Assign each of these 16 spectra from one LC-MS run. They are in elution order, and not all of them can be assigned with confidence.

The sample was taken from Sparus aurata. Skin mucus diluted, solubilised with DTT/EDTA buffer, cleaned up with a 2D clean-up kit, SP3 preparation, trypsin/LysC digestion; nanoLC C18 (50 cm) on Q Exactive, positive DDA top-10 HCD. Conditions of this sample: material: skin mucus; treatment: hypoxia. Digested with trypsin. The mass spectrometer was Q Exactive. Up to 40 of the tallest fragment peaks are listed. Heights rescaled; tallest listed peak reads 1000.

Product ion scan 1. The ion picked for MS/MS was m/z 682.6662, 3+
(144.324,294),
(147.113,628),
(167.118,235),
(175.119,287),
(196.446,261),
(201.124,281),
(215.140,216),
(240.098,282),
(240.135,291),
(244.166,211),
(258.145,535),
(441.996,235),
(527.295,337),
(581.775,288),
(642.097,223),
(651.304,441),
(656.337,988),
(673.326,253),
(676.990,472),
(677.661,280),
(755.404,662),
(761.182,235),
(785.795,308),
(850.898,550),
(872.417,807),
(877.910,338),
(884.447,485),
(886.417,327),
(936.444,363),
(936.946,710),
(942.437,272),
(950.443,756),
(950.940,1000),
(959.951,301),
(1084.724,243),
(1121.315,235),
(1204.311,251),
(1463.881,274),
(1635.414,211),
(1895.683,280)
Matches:
1. RQLEEVEEENSRSNAQK, 90%
Monoisotopic mass: 2044.9774 Da | Bond coverage: 7 of 16 | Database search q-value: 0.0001 | Neutral mass: 2044.977 Da | Stretches of unproven order: R1-E4, E8-N14
Fragment assignments: y1+ 147.113; y2-NH3+ 258.145; b4+ 527.295; y10++ 581.775; b5+ 656.337; prec-NH3+++ 676.990; b6+ 755.404; b14++ 850.898; y15-H2O++ 872.417; b7+ 884.447; b15++ 886.417; y16-H2O++ 936.444; y16-H2O++ M+1 936.946; b16++ 950.443; b16++ M+1 950.940

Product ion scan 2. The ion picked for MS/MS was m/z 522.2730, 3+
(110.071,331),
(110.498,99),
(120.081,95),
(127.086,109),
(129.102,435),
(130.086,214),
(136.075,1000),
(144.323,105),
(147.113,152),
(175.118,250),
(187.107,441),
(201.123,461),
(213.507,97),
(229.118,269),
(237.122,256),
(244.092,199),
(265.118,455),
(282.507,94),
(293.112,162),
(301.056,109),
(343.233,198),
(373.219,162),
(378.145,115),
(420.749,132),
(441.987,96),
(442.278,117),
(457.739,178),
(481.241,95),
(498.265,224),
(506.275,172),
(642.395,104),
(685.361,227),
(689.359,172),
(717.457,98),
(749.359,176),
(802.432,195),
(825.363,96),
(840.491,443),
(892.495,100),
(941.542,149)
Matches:
1. VEMTYTPTNGKPVK, 90%
Monoisotopic mass: 1563.7967 Da | Bond coverage: 6 of 13 | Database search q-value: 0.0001 | Neutral mass: 1563.797 Da | Stretches of unproven order: V1-E2, M3-Y5, P7-T8, N9-K11, P12-V13
Fragment assignments: y1-H2O+ 129.102; y1-NH3+ 130.086; Imm-Y 136.075; y1+ 147.113; a2+ 201.123; b2+ 229.118; y3+ 343.233; y8++ 420.749; int(PTNGK) 498.265; y6+ 642.395; y8+ 840.491; y9+ 941.542

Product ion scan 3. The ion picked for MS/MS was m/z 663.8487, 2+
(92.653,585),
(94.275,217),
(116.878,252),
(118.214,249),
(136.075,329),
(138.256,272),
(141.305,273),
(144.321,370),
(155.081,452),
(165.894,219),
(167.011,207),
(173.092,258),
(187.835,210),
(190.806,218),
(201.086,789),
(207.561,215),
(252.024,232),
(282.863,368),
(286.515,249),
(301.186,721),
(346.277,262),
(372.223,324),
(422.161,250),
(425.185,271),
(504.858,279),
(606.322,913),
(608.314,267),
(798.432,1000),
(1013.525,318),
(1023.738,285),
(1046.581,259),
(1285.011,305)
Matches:
1. AELTNPTVEAPGK, 90%
Monoisotopic mass: 1325.6827 Da | Bond coverage: 5 of 12 | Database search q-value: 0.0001 | Neutral mass: 1325.683 Da | Stretches of unproven order: A1-E2, T4-N5, P6-E9, P11-K13
Fragment assignments: a2+ 173.092; b2+ 201.086; y3+ 301.186; y4+ 372.223; y8+ 798.432; y10+ 1013.525

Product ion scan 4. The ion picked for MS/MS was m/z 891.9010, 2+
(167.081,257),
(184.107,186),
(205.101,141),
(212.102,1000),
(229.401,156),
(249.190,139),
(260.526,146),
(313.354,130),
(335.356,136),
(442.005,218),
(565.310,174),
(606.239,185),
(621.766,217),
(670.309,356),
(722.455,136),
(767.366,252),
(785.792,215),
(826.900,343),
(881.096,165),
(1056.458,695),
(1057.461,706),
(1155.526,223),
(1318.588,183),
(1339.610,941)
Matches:
1. MTPNP(+15.99)AVSSDSDVQYR, 65%
2. M(+15.99)TPNPAVSSDSDVQYR, 20%
Positional isomers that this scan does not fully resolve.
Neutral mass: 1781.787 Da
Fragment assignments, taking the likeliest candidate: a2+ 205.101; y4+ 565.310; y12++ 670.309; y6+ 767.366; y9+ 1056.458; y9+ M+1 1057.461; y10+ 1155.526; y12+ 1339.610

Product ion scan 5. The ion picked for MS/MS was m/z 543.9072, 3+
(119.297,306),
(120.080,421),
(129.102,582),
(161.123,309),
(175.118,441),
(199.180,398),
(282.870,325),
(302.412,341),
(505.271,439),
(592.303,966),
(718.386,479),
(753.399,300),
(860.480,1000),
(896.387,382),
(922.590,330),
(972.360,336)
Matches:
1. ASNWFQGSC(+57.02)STTQR, 90%
Monoisotopic mass: 1628.7002 Da | Bond coverage: 4 of 13 | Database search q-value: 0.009 | Neutral mass: 1628.700 Da | Stretches of unproven order: A1-Q6, G7-C9, T11-Q13
Fragment assignments: Imm-F 120.080; y1+ 175.118; y4+ 505.271; y5+ 592.303; y8+ 896.387

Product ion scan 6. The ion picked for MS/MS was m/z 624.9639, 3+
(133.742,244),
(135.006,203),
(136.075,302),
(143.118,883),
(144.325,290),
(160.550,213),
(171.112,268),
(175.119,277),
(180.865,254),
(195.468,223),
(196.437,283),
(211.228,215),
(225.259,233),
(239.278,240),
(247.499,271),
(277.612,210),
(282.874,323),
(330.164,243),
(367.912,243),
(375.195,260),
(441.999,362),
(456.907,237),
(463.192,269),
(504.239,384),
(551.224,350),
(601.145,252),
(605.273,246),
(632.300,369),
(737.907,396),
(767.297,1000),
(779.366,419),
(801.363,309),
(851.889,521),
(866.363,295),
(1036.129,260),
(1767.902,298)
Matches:
1. GLTLLDHEQVSEESC(+57.02)R, 90%
Monoisotopic mass: 1871.8683 Da | Bond coverage: 6 of 15 | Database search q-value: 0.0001 | Neutral mass: 1871.870 Da | Stretches of unproven order: G1-L2, L4-Q9, S11-E12, E13-C15
Fragment assignments: a2+ 143.118; b2+ 171.112; y1+ 175.119; y4+ 551.224; y6+ 767.297; y13++ 801.363; y14++ 851.889; y7+ 866.363

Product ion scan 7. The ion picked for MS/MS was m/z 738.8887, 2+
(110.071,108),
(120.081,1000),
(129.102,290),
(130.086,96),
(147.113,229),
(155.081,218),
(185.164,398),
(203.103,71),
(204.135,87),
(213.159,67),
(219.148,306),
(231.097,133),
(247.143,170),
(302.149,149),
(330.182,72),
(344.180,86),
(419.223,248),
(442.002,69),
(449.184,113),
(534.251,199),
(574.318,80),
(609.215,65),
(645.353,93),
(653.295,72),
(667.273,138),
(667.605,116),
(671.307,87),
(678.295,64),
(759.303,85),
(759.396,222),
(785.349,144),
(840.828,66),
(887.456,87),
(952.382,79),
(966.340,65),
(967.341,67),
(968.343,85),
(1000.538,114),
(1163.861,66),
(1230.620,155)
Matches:
1. FVTELQNANEALK, 99%
Monoisotopic mass: 1475.7620 Da | Bond coverage: 7 of 12 | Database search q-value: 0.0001 | Neutral mass: 1475.763 Da | Stretches of unproven order: F1-V2, T3-E4, N9-L12
Fragment assignments: Imm-F 120.081; y1-H2O+ 129.102; y1-NH3+ 130.086; y1+ 147.113; int(TE-CO) 203.103; a2+ 219.148; int(TE) 231.097; b2+ 247.143; b3-H2O+ 330.182; int(TEL) 344.180; y5+ 574.318; y6+ 645.353; y7+ 759.396; y8+ 887.456; y9+ 1000.538; y11+ 1230.620

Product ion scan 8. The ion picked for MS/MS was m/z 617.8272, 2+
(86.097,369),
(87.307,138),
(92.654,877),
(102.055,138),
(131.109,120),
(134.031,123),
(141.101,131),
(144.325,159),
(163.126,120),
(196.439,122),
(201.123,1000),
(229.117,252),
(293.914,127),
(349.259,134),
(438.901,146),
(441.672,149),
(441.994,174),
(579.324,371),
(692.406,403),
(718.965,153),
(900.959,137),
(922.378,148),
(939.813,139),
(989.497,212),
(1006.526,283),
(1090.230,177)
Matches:
1. DIANELYLQR, 90%
Monoisotopic mass: 1233.6354 Da | Bond coverage: 3 of 9 | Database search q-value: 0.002 | Neutral mass: 1233.640 Da | Stretches of unproven order: D1-I2, A3-E5, Y7-R10
Fragment assignments: Imm-L/I 86.097; Imm-E 102.055; a2+ 201.123; b2+ 229.117; y4+ 579.324; y5+ 692.406; y8-NH3+ 989.497; y8+ 1006.526

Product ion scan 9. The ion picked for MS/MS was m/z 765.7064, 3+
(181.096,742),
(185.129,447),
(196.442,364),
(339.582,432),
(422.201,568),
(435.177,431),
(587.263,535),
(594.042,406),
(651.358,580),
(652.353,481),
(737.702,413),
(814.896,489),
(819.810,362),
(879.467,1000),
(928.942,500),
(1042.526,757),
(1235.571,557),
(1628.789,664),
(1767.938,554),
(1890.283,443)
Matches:
1. QPVNPMPSSSLDYLDNAYRK, 90%
Monoisotopic mass: 2294.1001 Da | Bond coverage: 5 of 19 | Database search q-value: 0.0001 | Neutral mass: 2294.097 Da | Stretches of unproven order: Q1-N4, P5-M6, P7-D12, L14-D15, N16-K20
Fragment assignments: b4-NH3+ 422.201; int(PSSSLD) 587.263; y5+ 651.358; y14++ 814.896; y7+ 879.467; y16++ 928.942; y8+ 1042.526; b12-H2O+ 1235.571; y14+ 1628.789

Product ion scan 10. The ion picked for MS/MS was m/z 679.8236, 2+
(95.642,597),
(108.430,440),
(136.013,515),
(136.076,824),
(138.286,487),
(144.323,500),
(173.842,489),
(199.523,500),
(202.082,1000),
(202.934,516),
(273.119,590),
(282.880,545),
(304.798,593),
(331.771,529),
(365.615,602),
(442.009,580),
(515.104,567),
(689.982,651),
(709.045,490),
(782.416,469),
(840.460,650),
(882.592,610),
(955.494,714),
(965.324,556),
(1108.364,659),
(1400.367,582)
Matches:
1. NSAMDNFLGVYK, 90%
Monoisotopic mass: 1357.6336 Da | Bond coverage: 4 of 11 | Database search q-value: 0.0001 | Neutral mass: 1357.633 Da | Stretches of unproven order: N1-S2, N6-K12
Fragment assignments: Imm-Y 136.076; b2+ 202.082; b3+ 273.119; y7+ 840.460; y8+ 955.494

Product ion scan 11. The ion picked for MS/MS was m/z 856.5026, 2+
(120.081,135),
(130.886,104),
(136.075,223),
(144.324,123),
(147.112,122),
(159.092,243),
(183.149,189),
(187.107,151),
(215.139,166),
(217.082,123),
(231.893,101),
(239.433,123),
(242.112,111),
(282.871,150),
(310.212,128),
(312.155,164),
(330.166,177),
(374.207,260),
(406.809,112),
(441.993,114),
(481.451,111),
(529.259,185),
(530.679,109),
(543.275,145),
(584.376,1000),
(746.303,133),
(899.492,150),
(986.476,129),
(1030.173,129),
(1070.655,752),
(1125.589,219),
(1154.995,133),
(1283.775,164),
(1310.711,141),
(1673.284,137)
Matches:
1. ITDVGGVPYLIPLVQK, 90%
Monoisotopic mass: 1710.9920 Da | Bond coverage: 7 of 15 | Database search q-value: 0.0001 | Neutral mass: 1710.991 Da | Stretches of unproven order: I1-T2, P8-I11, P12-Q15
Fragment assignments: Imm-Y 136.075; y1+ 147.112; b2+ 215.139; int(TD) 217.082; int(PLV) 310.212; b3-H2O+ 312.155; b3+ 330.166; int(PYL) 374.207; b6+ 543.275; y5+ 584.376; y9+ 1070.655; y12+ 1283.775

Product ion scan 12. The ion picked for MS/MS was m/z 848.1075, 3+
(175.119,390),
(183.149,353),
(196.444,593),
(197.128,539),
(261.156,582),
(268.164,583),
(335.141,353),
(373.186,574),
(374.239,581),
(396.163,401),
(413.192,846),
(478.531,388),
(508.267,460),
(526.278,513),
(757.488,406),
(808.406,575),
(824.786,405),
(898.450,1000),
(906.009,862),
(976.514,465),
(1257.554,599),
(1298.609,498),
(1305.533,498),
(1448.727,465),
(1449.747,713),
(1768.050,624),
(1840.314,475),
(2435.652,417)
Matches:
1. QHFIPFQPVAGENDFLQTVINK, 90%
Monoisotopic mass: 2541.3016 Da | Bond coverage: 6 of 21 | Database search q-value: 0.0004 | Neutral mass: 2541.301 Da | Stretches of unproven order: Q1-F3, P5-Q7, P8-V9, A10-V19, N21-K22
Fragment assignments: y2+ 261.156; int(PVA) 268.164; int(PFQ) 373.186; y3+ 374.239; b3-NH3+ 396.163; b3+ 413.192; b4-H2O+ 508.267; b4+ 526.278; b7+ 898.450; y13+ 1448.727

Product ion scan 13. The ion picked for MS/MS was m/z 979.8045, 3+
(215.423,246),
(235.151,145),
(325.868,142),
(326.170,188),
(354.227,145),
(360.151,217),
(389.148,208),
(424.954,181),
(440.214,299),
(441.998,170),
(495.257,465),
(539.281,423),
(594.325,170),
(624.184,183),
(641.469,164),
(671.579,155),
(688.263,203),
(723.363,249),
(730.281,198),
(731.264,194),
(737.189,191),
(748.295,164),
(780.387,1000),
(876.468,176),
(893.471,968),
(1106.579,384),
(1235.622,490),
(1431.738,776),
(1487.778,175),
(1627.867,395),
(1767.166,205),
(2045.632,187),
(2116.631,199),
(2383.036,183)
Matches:
1. GSNTC(+57.02)EVSFDNVPVPVENVIGEVGSGFK, 90%
Monoisotopic mass: 2936.3862 Da | Bond coverage: 11 of 27 | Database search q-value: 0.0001 | Neutral mass: 2936.392 Da | Stretches of unproven order: G1-T4, C5-V7, S8-V12, P13-V14, P15-V16, N18-V19, G24-K28
Fragment assignments: int(PVE) 326.170; b4+ 360.151; int(C(+57.02)EV) 389.148; int(PVEN) 440.214; y5+ 495.257; int(PVENV) 539.281; y6+ 594.325; y7+ 723.363; b7-H2O+ 730.281; b7-NH3+ 731.264; b7+ 748.295; y8+ 780.387; y9+ 893.471; y11+ 1106.579; y12+ 1235.622; y14+ 1431.738; y16+ 1627.867

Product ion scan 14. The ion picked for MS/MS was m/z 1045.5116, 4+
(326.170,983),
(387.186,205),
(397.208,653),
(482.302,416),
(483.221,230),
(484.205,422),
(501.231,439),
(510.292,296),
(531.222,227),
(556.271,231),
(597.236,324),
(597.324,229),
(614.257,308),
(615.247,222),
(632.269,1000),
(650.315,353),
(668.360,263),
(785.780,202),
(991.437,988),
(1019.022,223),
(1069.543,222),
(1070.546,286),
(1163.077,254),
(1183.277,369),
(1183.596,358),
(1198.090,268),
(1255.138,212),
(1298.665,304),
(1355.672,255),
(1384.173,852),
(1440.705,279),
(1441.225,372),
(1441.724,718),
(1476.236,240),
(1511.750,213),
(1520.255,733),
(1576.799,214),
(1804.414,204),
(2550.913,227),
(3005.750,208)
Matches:
1. TDLGNMPLDALSALGDSLAADTPRPELPEVKPEDMVSEGK, 90%
Monoisotopic mass: 4178.0399 Da | Bond coverage: 12 of 39 | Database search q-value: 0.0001 | Neutral mass: 4178.017 Da | Stretches of unproven order: T1-G4, P7-S12, D16-L18, A19-D21, P23-K31, P32-D34, M35-K40
Fragment assignments: int(PLD) 326.170; b4+ 387.186; int(PLDA) 397.208; b5-H2O+ 483.221; b5-NH3+ 484.205; b5+ 501.231; int(PLDAL) 510.292; int(PLDALS) 597.324; b6-H2O+ 614.257; b6-NH3+ 615.247; b6+ 632.269; y6+ 650.315; y9+ 991.437; y18++ 1019.022; y19++ 1069.543; y34+++ 1183.277; y22++ 1198.090; y25++ 1355.672; y26++ 1384.173; y27++ 1440.705; y28++ 1476.236

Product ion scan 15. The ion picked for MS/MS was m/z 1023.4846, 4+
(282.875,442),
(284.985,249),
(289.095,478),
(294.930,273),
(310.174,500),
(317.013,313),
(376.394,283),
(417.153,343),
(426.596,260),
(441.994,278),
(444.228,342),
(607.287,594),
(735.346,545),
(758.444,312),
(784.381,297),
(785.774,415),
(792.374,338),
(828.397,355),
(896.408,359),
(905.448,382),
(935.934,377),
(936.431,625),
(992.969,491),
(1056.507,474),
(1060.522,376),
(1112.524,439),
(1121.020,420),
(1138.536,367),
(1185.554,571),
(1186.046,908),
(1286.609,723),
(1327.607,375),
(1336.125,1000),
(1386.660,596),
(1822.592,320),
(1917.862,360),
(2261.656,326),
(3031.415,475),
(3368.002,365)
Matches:
1. YAMQLQGLQC(+57.02)QVTSLEEQLTC(+57.02)LRSDIENQSQEYK, 90%
Monoisotopic mass: 4089.9082 Da | Bond coverage: 13 of 33 | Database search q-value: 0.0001 | Neutral mass: 4089.909 Da | Stretches of unproven order: Y1-L5, Q9-V12, T13-S14, Q18-L19, T20-D25, I26-E27, N28-E32, Y33-K34
Fragment assignments: int(QC(+57.02)) 289.095; y2+ 310.174; int(QC(+57.02)Q) 417.153; int(AMQL) 444.228; b5+ 607.287; b6+ 735.346; b7+ 792.374; y20+++ 828.397; y7+ 896.408; b8+ 905.448; y15++ 935.934; y15++ M+1 936.431; y17++ 1056.507; y18-NH3++ 1112.524; y18++ 1121.020; y9+ 1138.536; y19++ 1185.554; y19++ M+1 1186.046; y22-NH3++ 1327.607; y22++ 1336.125

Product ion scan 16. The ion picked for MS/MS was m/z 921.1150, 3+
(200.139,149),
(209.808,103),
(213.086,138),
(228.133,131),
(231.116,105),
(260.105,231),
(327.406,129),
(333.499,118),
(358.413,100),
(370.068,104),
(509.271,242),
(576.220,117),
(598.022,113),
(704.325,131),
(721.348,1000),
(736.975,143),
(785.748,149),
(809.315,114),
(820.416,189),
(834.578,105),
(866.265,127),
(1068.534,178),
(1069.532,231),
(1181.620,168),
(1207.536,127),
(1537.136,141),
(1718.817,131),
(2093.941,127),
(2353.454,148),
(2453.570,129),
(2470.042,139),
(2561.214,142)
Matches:
1. NLGNSC(+57.02)YLNSVMQVLFTVPDFQSK, 90%
Monoisotopic mass: 2760.3251 Da | Bond coverage: 7 of 23 | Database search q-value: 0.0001 | Neutral mass: 2760.323 Da | Stretches of unproven order: N1-L2, G3-Y7, L8-V14, F16-T17, P19-D20, F21-K24
Fragment assignments: a2+ 200.139; int(PD) 213.086; b2+ 228.133; int(VM) 231.116; int(MQ) 260.105; y4+ 509.271; y6-NH3+ 704.325; y6+ 721.348; b7+ 809.315; y7+ 820.416; y9+ 1068.534; y9+ M+1 1069.532; y10+ 1181.620